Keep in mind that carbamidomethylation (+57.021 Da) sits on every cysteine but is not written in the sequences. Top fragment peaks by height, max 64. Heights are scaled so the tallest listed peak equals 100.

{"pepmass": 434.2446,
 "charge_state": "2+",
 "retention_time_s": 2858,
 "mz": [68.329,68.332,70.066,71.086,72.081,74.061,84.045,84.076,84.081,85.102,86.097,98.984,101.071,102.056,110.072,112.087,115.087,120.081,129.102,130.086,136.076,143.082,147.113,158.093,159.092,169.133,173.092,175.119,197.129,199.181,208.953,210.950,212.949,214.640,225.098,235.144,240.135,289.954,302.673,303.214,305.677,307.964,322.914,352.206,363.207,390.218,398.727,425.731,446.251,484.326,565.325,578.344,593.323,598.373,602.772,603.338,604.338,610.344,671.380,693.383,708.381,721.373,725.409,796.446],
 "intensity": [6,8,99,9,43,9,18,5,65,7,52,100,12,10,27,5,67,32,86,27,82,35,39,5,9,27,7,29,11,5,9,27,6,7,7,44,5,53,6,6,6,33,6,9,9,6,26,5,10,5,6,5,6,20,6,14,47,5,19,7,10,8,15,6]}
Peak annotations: 147.113 (y1), 578.344 (y4), 725.409 (y5), 363.207 (y5^2), 796.446 (y6), 398.727 (y6^2), 143.082 (b2), 446.251 (b4), 593.323 (b5), 721.373 (b6), 129.102 (y1-H2O), 130.086 (y1-NH3), 708.381 (y5-NH3), 115.087 (a2), 565.325 (a5), 693.383 (a6), 425.731 (prec-NH3^2), 84.045 (imm Q-NH3), 84.081 (imm K-NH3), 101.071 (imm Q), 112.087 (imm R-NH3), 120.081 (imm F)
Best match: AAFRFQK
Probability: 99%
Modified residues: none | Chemical formula: C41H62N12O9 | Calculated mass: 866.4763 Da | Precursor mass error: -1.9 ppm | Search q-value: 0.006 | Residues whose order the peaks leave open: none

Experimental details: Organisms in this study: Homo sapiens and Mus musculus. Digestion protease: trypsin. Instrument for these spectra: Q Exactive.